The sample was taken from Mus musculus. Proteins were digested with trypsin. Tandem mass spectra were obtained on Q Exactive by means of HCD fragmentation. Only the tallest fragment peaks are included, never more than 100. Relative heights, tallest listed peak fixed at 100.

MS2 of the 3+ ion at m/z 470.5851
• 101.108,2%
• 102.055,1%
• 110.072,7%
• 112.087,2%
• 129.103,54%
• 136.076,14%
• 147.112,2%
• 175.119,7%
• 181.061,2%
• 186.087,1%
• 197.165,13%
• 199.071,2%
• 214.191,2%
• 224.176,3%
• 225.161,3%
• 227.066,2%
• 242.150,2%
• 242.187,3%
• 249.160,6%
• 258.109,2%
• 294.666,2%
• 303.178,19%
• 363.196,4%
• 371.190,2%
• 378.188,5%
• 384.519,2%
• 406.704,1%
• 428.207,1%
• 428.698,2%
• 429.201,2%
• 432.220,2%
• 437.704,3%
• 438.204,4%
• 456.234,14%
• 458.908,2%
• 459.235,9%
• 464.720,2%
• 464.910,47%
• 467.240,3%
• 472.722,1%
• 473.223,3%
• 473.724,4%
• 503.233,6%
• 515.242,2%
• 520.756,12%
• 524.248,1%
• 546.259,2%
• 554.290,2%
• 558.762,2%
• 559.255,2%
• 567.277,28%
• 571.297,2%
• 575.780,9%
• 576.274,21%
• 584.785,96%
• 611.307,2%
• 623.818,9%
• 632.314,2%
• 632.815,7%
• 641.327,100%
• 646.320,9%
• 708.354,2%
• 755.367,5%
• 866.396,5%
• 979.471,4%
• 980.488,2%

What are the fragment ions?
y(1): 175.119
y(2): 303.178
y(3): 432.220
y(4)^2: 294.666
y(5)^2: 363.196
y(6)^2: 456.234
y(7)^2: 520.756
y(8)^2: 584.785
y(9)^2: 641.327
b(2): 242.187
b(8)^2: 554.290
y(4)-NH3: 571.297
y(5)-NH3: 708.354
y(8)-H2O^2: 575.780
y(8)-NH3^2: 576.274
y(9)-NH3^2: 632.815
b(2)-H2O: 224.176
b(2)-NH3: 225.161
a(1): 101.108
a(2): 214.191
prec-NH3^3: 464.910
IQ internal: 242.150
QE internal: 258.109
immonium E: 102.055
immonium H: 110.072
immonium R-NH3: 112.087

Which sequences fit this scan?
KIQEWHREQR
Estimated confidence: 0.99

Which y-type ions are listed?
y1, y2, y3, y4, y5, y6, y7, y8 and y9.

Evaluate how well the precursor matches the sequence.
Using the theoretical m/z of 470.5847, one obtains an error of +0.8 ppm.

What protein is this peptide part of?
Carboxylesterase 3A (Ces3a, Q63880), residues 554 to 563; it is shared, with other genes numbering 1.

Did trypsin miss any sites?
2, on the C-terminal side of K1 and R7.